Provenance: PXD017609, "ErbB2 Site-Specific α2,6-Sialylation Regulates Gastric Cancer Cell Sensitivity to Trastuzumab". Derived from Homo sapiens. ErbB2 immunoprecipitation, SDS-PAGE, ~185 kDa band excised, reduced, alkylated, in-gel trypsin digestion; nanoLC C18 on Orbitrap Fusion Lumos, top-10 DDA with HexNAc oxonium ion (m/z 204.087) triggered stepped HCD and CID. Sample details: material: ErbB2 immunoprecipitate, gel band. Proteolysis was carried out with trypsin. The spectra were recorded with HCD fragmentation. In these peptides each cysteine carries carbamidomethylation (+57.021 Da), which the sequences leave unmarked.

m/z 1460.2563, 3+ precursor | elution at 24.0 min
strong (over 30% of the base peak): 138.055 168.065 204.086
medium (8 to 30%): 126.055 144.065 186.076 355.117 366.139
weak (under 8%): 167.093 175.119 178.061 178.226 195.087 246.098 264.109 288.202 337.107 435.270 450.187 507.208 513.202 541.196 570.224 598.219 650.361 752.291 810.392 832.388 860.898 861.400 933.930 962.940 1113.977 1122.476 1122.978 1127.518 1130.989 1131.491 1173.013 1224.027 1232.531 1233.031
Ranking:
  GHCWGPGPTQCVNCSQFLR, glycosylated (about 2118 Da of glycan, composition uncertain), probability 90%
Precursor neutral mass: 4377.747 Da
What each peak is:
175.119: y1
288.202: y2
435.270: y3
650.361: y5
810.392: y6
832.388: y14++
860.898: y15++
195.087: b2
355.117: b3
178.061: b3++
541.196: b4
598.219: b5
752.291: b7
337.107: b3-H2O
167.093: a2
513.202: a4
570.224: a5
138.055: HexNAc fragment oxonium
144.065: HexNAc fragment oxonium
168.065: HexNAc-2H2O oxonium
186.076: HexNAc-H2O oxonium
204.086: HexNAc oxonium
366.139: HexHexNAc oxonium
1130.989: Y0++
1232.531: Y1++
861.400: y15++ isotope
1131.491: Y0++ isotope
1233.031: Y1++ isotope